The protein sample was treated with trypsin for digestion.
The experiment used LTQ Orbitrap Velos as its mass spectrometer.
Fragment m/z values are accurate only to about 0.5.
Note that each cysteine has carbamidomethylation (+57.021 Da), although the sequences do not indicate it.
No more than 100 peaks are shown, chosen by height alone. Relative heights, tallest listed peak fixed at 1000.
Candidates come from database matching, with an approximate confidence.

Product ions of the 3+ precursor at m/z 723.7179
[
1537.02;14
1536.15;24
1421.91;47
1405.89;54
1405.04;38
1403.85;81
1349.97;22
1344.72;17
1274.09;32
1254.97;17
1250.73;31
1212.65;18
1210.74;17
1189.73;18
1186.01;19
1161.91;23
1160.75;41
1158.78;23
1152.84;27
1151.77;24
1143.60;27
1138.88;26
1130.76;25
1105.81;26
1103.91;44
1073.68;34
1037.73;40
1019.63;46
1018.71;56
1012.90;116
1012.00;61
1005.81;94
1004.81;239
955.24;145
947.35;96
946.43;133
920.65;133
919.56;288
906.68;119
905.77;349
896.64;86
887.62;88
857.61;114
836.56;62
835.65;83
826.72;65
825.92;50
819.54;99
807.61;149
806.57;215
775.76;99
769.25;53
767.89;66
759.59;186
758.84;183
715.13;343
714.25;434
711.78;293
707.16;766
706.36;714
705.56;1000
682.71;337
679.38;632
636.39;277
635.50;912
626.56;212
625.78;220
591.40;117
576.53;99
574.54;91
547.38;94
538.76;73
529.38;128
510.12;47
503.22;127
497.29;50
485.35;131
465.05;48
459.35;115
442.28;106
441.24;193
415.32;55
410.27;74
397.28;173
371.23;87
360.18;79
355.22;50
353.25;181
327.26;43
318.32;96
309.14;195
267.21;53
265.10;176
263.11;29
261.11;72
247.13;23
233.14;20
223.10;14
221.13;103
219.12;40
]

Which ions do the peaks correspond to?
635.50 (y5) | 318.32 (y5^2) | 835.65 (y7) | 1037.73 (y9) | 1151.77 (y10) | 576.53 (y10^2) | 1250.73 (y11) | 625.78 (y11^2) | 682.71 (y12^2) | 775.76 (y13^2) | 905.77 (y15^2) | 955.24 (y16^2) | 360.18 (b3) | 806.57 (b6) | 919.56 (b7) | 1018.71 (b8) | 1421.91 (b12) | 711.78 (b12^2) | 896.64 (y15-H2O^2) | 1403.85 (b12-H2O) | 636.39 (y5 13C) | 920.65 (b7 13C) | 1019.63 (b8 13C) | 1405.04 (b12-H2O 13C)

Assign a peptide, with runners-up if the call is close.
LFVPYWIVNDSSLPLSYR (0.99)

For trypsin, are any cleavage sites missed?
No, none.

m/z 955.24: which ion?
The peak at m/z 955.24 is y16^2: the last 16 residues (VPYWIVNDSSLPLSYR), charge 2+.